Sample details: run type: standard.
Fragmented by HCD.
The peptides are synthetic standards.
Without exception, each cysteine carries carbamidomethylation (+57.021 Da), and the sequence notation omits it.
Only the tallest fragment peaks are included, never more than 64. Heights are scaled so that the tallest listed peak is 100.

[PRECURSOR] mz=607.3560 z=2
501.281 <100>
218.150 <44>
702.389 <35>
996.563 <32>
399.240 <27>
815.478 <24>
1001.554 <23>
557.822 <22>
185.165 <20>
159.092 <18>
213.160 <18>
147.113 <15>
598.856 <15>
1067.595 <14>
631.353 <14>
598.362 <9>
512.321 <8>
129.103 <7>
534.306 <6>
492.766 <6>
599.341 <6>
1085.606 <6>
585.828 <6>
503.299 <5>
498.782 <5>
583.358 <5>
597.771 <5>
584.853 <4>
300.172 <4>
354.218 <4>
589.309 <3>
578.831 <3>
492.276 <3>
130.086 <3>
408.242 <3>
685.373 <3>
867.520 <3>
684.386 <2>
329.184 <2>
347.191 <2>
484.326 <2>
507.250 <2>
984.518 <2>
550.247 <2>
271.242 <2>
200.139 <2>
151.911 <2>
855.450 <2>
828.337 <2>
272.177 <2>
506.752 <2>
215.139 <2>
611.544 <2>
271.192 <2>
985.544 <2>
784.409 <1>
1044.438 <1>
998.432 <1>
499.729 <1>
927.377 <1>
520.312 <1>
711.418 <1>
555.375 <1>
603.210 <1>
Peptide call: VLWLAQREAK (confidence 0.99)
Modifications: none; Formula: C56H92N16O14; Calculated mass: 1212.6979 Da; Precursor mass error: -0.4 ppm; Matched intensity: 84%; Backbone bonds with an ion: 9 of 9; Residues the ladder does not order: none
Fragment matches:
mz,ion
129.103,y1-H2O
130.086,y1-NH3
147.113,y1
159.092,immonium W
185.165,a2
200.139,y2-H2O
213.160,b2
218.150,y2
272.177,internal LW-CO
300.172,internal LW
329.184,y3-H2O
347.191,y3
399.240,b3
408.242,y7 2+
484.326,a4
492.276,y8-H2O 2+
492.766,y8-NH3 2+
498.782,b8 2+
501.281,y8 2+
503.299,y4
512.321,b4
534.306,b9 2+
557.822,y9 2+
583.358,b5
631.353,y5
684.386,y6-H2O
685.373,y6-NH3
702.389,y6
711.418,b6
815.478,y7
867.520,b7
984.518,y8-NH3
996.563,b8
1001.554,y8
1067.595,b9